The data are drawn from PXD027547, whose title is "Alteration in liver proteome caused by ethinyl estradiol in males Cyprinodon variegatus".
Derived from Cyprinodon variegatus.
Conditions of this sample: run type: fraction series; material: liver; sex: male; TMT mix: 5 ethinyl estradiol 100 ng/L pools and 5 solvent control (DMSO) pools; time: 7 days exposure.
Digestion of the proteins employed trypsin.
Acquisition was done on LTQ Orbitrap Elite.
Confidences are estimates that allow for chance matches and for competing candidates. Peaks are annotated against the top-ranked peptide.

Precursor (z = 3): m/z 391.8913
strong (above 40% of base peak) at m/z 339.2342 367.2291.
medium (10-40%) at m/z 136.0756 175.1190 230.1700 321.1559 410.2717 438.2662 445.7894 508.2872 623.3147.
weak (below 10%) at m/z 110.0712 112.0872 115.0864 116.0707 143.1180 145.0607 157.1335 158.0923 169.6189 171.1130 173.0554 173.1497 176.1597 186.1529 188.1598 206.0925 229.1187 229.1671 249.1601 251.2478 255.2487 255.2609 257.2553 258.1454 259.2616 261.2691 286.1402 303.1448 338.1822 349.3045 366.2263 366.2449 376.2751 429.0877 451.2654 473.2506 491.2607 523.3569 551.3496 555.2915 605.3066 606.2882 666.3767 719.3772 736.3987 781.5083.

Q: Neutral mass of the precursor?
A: Neutral mass = 3 × (m/z − 1.00728) = 1172.652 Da.

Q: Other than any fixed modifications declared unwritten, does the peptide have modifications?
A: The answer is yes: a TMT 6/10/11-plex tag on the N-terminus.

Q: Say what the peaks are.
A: 110.0712 immonium H, 112.0872 immonium R-NH3, 136.0756 immonium Y, 143.1180 GL-CO internal, 145.0607 DG-CO internal, 158.0923 y1-NH3, 171.1130 GL internal, 173.0554 DG internal, 175.1190 y1, 229.1187 ID internal, 230.1700 tag ion, 286.1402 IDG internal, 321.1559 y2-NH3, 338.1822 y2, 339.2342 a1, 367.2291 b1, 410.2717 a2, 438.2662 b2, 451.2654 y3, 491.2607 y4-NH3, 508.2872 y4, 523.3569 a3, 551.3496 b3, 605.3066 y5-H2O, 606.2882 y5-NH3, 623.3147 y5, 666.3767 b4, 719.3772 y6-NH3, 736.3987 y6

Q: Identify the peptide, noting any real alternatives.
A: [TMT6plex]-HAIDGLYR
Probability correct: 0.99
Not ruled out: nothing close

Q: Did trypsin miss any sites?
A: Zero.

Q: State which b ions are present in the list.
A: b1, b2, b3 and b4.

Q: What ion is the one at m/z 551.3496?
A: The peak at m/z 551.3496 is b3: the first 3 residues (HAI), charge 1+.

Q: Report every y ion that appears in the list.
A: y1, y2, y3, y4, y5 and y6.